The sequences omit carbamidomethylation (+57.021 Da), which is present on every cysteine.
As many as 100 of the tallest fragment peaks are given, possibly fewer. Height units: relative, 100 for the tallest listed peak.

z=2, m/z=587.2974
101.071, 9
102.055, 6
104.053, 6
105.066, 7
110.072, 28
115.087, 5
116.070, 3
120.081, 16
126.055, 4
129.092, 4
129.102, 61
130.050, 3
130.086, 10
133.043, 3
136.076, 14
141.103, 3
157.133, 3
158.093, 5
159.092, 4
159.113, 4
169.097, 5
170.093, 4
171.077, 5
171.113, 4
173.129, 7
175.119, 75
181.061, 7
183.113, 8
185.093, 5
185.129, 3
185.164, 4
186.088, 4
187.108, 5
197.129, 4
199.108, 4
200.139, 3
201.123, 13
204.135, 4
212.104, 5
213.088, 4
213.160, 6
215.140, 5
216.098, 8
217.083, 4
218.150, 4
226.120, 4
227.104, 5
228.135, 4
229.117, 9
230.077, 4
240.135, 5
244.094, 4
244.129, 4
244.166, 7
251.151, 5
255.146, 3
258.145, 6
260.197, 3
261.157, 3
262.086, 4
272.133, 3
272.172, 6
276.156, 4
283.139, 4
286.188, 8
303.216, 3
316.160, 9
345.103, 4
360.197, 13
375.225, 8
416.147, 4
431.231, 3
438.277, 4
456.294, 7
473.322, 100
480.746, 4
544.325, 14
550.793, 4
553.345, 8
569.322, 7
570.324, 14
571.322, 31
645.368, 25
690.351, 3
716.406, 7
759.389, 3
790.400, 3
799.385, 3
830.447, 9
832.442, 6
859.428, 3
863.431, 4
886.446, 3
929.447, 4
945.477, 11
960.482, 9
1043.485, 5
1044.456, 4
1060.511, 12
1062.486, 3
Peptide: IDDNATAIANR
ID confidence: 0.99
Elemental formula: C47H80N16O19
Monoisotopic mass: 1172.5786 Da
Mass error: +1.4 ppm
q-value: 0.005
From protein: Adenylate kinase (DPMN_152543, A0A9D4FH08)
Position in protein: 516-526
Measured neutral mass: 1172.580 Da
Order not shown by the fragments: A7-I8, A9-N10
Explained peaks: y_1 at 175.119, y_3 at 360.197, y_5 at 544.325, y_6 at 645.368, y_7 at 716.406, y_8 at 830.447, y_9 at 945.477, y_10 at 1060.511, b_2 at 229.117, y_1-NH3 at 158.093, y_2-NH3 at 272.133, y_10-NH3 at 1043.485, a_2 at 201.123, int. ATA-H2O at 226.120, int. ATA at 244.129, int. DDN at 345.103

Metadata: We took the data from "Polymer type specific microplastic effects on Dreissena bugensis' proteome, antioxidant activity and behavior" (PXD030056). Sample source (organism): Dreissena rostriformis bugensis. Sample conditions: material: digestive gland. Protease for the digest: trypsin. The experiment used Q Exactive HF-X as its mass spectrometer.